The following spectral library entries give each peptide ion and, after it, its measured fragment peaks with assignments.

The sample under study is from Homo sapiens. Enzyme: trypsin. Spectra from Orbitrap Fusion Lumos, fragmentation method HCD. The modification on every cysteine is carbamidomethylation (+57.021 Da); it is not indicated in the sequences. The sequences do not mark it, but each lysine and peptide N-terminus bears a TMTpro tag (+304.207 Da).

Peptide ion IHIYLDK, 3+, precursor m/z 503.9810
110.071 41 imm(H)
136.076 20 imm(Y)
178.402 2
178.409 18
223.155 4 internal-HI-CO
230.170 5
233.180 2
249.159 14 internal-IY-CO
251.150 3 internal-HI
256.187 3
264.185 13
277.154 3 internal-IY
277.681 3
278.182 80 b2²⁺
305.214 10 cleaved tag
320.727 4
322.241 1
334.724 19 b3²⁺
388.288 5
390.304 13 a1
402.259 4
416.256 5 b4²⁺
417.296 4
418.299 88 b1
450.317 2
451.320 29 y1
511.367 2
527.363 14 a2
530.312 2 b6²⁺
554.355 4
555.357 100 b2
565.344 2
566.347 45 y2
630.378 1
640.447 3 a3
661.420 1 y3-H2O
668.441 11 b3
678.428 2
679.431 35 y3
689.415 1
824.483 1 y4-H2O
831.506 2 b4
841.493 1
842.494 31 y4
955.578 3 y5
1059.615 2 b6
Conf.: confident, 99%

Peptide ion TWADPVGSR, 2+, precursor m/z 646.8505
110.071 1
136.076 4
158.092 2 y1-NH3
169.133 2 internal-PV-CO
175.119 6 y1
178.406 20
178.412 2
197.128 1 internal-PV
230.170 3
233.180 1
257.124 1
302.145 3 y3-NH3
305.214 3 cleaved tag
319.172 1 y3
406.262 6 b1
451.320 1
455.261 2
497.282 4 y5-H2O
498.267 5 y5-NH3
515.293 100 y5
592.342 2 b2
613.294 1 y6-NH3
623.857 2
637.849 1 prec-H2O²⁺
663.378 3 b3
675.400 1
693.411 2
706.421 1
719.391 1
728.404 1
778.406 38 b4
856.474 2
887.437 3 y8
974.526 1 b6
988.486 1
1060.522 1
1063.531 2
1113.537 1
1114.541 2
1118.550 1
1119.555 2
1120.554 2
1130.562 4
1131.559 13
1132.559 15
1135.571 9
1136.574 9
1137.577 12
Conf.: confident, 99%